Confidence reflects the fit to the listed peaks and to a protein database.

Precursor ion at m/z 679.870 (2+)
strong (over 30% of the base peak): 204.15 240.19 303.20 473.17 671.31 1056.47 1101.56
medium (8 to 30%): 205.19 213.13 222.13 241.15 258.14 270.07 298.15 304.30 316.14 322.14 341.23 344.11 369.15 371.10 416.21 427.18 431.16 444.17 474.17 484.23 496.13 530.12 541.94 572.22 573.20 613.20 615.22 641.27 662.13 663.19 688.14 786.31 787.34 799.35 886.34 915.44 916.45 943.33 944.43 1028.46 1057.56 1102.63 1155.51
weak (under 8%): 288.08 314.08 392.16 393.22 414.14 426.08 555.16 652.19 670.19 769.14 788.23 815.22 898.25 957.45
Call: KEWEDVVGLVGK
Chance of being right: 99%
PTMs: none
Formula: C62H99N15O19
Monoisotopic mass: 1357.7242 Da
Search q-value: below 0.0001
Source protein: Probable cytosol aminopeptidase (pepA, O32106)
Position in protein: 250-261
Protein's organism: Bacillus subtilis
Observed mass: 1357.725 Da
Peak assignments: y2+ (204.15), y3+ (303.20), b2-H2O+ (240.19), y5+ (473.17), y10+ (1101.56), b9+ (1056.47), b6+ (787.34), b8+ (943.33), y6+ (572.22), y8+ (786.31), b2+ (258.14), y9+ (915.44), y10+ isotope (1102.63), y4+ or a3+ (416.21), b9+ isotope (1057.56), b5+ (688.14), b3+ (444.17), y5+ isotope (474.17), b10+ (1155.51), b8+ isotope (944.43), b3-NH3+ (427.18), b7+ (886.34), y9+ isotope (916.45), b3-H2O+ (426.08), b5-H2O+ (670.19), b6+ isotope (788.23), b6-H2O+ (769.14), y9-NH3+ (898.25), b4-H2O+ (555.16)

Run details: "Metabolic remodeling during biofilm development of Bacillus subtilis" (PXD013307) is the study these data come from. The sample is from Bacillus subtilis subsp. subtilis NCIB 3610 = ATCC 6051 = DSM 10. Experimental condition: strain: NCIB 3610; material: pellicle biofilm cells; time: 28 h. Peptides were generated by digestion with trypsin. Fragmentation: HCD. MS2 resolution: low (0.5 m/z tolerance).